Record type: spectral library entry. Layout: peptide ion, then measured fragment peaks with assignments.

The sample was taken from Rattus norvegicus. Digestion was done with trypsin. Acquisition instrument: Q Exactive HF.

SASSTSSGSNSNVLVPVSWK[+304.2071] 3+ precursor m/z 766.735
110.071   13
120.081   9
136.076   5
159.077   7 b2+
159.092   11 imm(W)
169.134   39 int VP-CO
175.119   6
197.129   20 int VP
230.170   9
266.151   4 int PVS-H2O
284.161   12 int PVS
305.215   10 intact tag
323.225   11
388.288   6
418.299   5
451.320   53 y1+
452.282   6
526.263   8
548.373   11
637.400   30 y2+
638.360   6
724.432   86 y3+
728.321   10
739.411   5
823.500   16 y4+
843.346   14
920.553   100 y5+
953.380   5 b11+
1019.621   6 y6+
1031.400   7
1049.411   7 b12-H2O+
1067.425   12 b12+
1120.509   4
1148.475   9 b13-H2O+
1166.493   17 b13+
1372.702   7
1376.715   7
2138.136   11
2143.164   4
2297.265   11
Certainty: 0.99

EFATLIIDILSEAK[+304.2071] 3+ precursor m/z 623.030
120.081   92 imm(F)
136.076   20
183.149   15
189.087   11 int SE-CO
199.181   12
201.123   14 int LS
217.082   13 int SE
229.118   23 int ID
230.170   16
231.113   13
249.123   21 a2+
305.214   14 intact tag
342.202   17 int IID
348.257   61
366.267   12
413.182   23
431.192   23 b4-H2O+
451.320   100 y1+
522.357   85 y2+
526.266   20
544.277   30 b5-H2O+
562.287   16 b5+
595.284   31
651.400   26 y3+
657.361   22 b6-H2O+
661.384   20
675.371   17 b6+
689.415   55
718.406   24
731.419   17
732.421   90
738.432   66 y4+
817.470   17
836.482   32
845.505   41
851.516   14 y5+
856.400   12
886.493   12
903.481   12 b8+
1034.565   26
Certainty: 0.99